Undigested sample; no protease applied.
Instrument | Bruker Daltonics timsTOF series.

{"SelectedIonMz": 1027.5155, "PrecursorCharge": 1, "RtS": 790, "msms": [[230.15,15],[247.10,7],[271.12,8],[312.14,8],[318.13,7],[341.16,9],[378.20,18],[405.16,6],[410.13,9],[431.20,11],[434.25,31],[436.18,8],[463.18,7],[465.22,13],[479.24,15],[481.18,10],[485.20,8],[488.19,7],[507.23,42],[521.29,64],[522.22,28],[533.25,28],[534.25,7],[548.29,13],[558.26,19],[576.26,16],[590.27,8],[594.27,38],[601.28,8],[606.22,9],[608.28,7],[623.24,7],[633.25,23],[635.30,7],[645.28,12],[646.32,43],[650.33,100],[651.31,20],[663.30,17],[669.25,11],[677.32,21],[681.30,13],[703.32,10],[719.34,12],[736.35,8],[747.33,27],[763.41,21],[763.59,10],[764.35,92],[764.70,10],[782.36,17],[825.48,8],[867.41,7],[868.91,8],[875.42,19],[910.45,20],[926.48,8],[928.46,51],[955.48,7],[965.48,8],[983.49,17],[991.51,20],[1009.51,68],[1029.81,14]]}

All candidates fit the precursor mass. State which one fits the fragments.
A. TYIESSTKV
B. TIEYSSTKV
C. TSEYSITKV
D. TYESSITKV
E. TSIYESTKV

A (TYIESSTKV).

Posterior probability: 99%
Ions assigned:
int(TK)	230.15
b3	378.20
int(ESST)	405.16
y4	434.25
a4	479.24
b4	507.23
y5	521.29
b5-H2O	576.26
b5	594.27
y6	650.33
b6-H2O	663.30
b6	681.30
y7	763.41
b7-H2O	764.35
b7	782.36
b8	910.45
y8	926.48
precursor-H2O	1009.51